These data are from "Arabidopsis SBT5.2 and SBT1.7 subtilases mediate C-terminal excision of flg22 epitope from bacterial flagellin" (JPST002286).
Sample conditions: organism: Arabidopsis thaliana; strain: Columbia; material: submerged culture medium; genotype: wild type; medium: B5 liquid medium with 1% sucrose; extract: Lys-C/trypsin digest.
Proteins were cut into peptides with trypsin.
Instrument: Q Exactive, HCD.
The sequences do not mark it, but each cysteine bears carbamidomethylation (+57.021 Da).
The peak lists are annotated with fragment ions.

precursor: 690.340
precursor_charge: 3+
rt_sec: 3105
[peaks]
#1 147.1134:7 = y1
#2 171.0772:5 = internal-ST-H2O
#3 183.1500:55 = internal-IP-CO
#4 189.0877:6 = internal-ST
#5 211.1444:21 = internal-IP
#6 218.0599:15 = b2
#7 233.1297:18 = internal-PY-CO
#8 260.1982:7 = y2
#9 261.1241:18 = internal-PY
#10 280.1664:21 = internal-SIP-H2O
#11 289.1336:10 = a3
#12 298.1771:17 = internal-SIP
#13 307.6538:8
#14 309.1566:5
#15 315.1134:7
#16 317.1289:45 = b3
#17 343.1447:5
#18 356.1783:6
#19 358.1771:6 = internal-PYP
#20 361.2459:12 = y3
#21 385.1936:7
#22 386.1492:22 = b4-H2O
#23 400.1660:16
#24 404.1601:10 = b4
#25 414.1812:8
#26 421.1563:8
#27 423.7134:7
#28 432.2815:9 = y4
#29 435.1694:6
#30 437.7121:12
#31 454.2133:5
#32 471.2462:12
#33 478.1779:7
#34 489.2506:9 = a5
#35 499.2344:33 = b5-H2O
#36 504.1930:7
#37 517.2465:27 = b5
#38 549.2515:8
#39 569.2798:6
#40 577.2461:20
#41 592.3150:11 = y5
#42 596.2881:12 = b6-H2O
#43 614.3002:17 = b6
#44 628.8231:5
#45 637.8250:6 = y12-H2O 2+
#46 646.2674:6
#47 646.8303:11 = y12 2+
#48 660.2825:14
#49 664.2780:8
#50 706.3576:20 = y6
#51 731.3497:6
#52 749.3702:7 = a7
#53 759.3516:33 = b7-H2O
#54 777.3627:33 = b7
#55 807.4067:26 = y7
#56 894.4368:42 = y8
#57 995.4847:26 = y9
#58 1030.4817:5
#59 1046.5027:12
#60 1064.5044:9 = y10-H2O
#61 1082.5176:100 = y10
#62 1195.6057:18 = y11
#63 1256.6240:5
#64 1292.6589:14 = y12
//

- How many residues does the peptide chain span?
  A total of 19 residues.

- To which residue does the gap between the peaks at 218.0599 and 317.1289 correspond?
  Here the gap is 99.0690, a match for valine (V) with its residue mass of 99.0684.

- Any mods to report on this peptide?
  No reportable modification.

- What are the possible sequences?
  {"CGVSIPYPISTSTNCATIK": 0.99}

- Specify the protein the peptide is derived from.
  Non-specific lipid-transfer protein 4 (LTP4, Q9LLR6, Arabidopsis thaliana), residues 94 to 112.

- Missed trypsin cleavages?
  No, none.

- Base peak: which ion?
  The peak at m/z 1082.5176 is assigned to y10, which represents the last 10 residues (STSTNCATIK), charge 1+.

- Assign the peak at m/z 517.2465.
  m/z 517.2465 is b5: the first 5 residues (CGVSI), charge 1+.